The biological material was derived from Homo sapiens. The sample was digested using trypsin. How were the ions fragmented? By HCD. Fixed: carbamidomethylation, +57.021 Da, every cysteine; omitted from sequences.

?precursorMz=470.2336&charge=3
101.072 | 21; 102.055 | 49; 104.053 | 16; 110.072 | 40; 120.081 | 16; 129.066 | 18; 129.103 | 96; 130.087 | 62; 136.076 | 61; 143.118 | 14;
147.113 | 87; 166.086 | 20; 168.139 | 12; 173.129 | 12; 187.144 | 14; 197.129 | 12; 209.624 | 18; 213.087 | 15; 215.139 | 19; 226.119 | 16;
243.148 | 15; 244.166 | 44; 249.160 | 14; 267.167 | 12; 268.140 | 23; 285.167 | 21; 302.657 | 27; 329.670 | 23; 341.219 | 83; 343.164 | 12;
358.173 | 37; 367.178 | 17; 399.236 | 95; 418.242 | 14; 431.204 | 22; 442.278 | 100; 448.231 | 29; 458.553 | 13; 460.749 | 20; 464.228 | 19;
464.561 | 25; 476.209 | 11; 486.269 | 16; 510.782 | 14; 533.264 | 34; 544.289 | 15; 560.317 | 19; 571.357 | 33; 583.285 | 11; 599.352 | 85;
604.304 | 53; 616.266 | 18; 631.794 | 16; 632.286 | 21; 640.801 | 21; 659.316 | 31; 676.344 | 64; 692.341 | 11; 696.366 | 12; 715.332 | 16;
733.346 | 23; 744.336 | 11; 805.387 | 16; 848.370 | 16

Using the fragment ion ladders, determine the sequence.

From precursor m/z 470.2336 and charge 3+, the neutral mass comes to 1407.679 Da.

The y ladder begins at 19.018 (water plus a proton) and is read from the C-terminus:
y1 147.113: +128.095 = K
y3 418.242: +271.129 = perhaps D + R (order unknown)
y4 533.264: +115.022 = D
y5 604.304: +71.040 = A
y6 733.346: +129.042 = E
y7 848.370: +115.024 = D
Interval from the last y ion to the full peptide (MH+): 560.32 = a gap that this step does not resolve

b ladder from the N-terminus, baseline proton = 1.007:
b2 285.167: +284.160 = perhaps Q + R (order unknown)
b3 448.231: +163.064 = Y
b5 676.344: +228.113 = perhaps D + L/I, or E + V, or M + P (order unknown)
b6 805.387: +129.043 = E

Given the precursor mass, the b ion at 448.231 and the y ion at 848.370 break bonds that are 113.09 apart: L/I

Sequence with mass gaps: [gap 284.160]YLDEAD[gap 271.129]K. L stands for leucine or isoleucine, which have the same mass.

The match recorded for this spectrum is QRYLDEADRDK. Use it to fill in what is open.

QR weighs 284.160, for the gap of 284.160.
RD weighs 271.128, for the gap of 271.129.
Total: 1407.674 Da calculated, 1407.679 Da from the precursor.

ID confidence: 99%
Peak labels: y1 = 147.113; y3 = 418.242; y3²⁺ = 209.624; y4 = 533.264; y5 = 604.304; y5²⁺ = 302.657; y6 = 733.346; y6²⁺ = 367.178; y7 = 848.370; b2 = 285.167; b3 = 448.231; b5 = 676.344; b6 = 805.387; b10²⁺ = 631.794; y1-H2O = 129.103; y1-NH3 = 130.087; y6-H2O = 715.332; y6-H2O²⁺ = 358.173; b2-NH3 = 268.140; b3-NH3 = 431.204; b4-NH3 = 544.289; b5-NH3 = 659.316; b5-H2O²⁺ = 329.670; a1 = 101.072; precursor-H2O³⁺ = 464.228; precursor-NH3³⁺ = 464.561; immonium E = 102.055; immonium Y = 136.076